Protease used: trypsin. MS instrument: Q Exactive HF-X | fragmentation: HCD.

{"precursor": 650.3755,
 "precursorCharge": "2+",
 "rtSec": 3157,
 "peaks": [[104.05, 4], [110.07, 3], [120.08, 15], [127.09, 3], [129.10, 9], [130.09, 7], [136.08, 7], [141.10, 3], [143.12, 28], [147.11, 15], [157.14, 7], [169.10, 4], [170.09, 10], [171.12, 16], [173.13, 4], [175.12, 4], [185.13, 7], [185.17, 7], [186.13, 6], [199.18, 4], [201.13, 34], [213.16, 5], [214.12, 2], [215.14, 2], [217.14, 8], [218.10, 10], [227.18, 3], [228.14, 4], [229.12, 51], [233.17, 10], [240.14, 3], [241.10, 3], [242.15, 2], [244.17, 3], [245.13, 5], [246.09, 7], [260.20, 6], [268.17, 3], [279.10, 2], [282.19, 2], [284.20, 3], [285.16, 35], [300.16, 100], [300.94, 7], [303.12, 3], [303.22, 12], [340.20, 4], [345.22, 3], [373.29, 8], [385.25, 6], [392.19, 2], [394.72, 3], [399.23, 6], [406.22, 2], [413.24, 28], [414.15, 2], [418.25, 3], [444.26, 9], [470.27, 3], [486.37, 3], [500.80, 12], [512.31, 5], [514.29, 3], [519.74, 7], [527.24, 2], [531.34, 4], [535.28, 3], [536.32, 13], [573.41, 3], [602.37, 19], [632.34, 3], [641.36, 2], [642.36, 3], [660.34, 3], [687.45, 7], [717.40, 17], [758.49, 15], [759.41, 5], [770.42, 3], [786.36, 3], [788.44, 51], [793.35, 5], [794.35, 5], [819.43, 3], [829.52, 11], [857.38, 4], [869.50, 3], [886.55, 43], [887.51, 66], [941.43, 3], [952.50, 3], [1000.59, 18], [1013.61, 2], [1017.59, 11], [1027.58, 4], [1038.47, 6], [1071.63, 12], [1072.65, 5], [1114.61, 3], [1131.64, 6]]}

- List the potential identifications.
  DLAIVADALDRK
Posterior probability: 99%

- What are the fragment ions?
  - 300.16: b(3)
- 887.51: y(8)
- 788.44: y(7)
- 229.12: b(2)
- 201.13: a(2)
- 413.24: b(4)
- 602.37: y(5)
- 1000.59: y(9)
- 717.40: y(6)
- 147.11: y(1)
- 536.32: y(10)++
- 1071.63: y(10)
- 303.22: y(2)
- 500.80: y(9)++
- 129.10: y(1)-H2O
- 444.26: y(8)++
- 185.13: internal LA
- 130.09: y(1)-NH3
- 185.17: internal IV-CO
- 157.14: internal LA-CO
- 385.25: a(4)
- 399.23: internal IVAD
- 213.16: internal IV
- 512.31: b(5)
- 531.34: y(4)
- 869.50: y(8)-H2O
- 394.72: y(7)++
- 418.25: y(3)
- 284.20: internal AIV
- 770.42: y(7)-H2O
Probable second peptide in the scan: GINMGAANSILIK (2+), giving b(2) 171.12, y(2) 260.20, b(3) 285.16, y(3) 373.29, y(4) 486.37, y(5) 573.41, y(6) 687.45, y(7) 758.49, y(8) 829.52, y(9) 886.55, y(10) 1017.59, y(11) 1131.64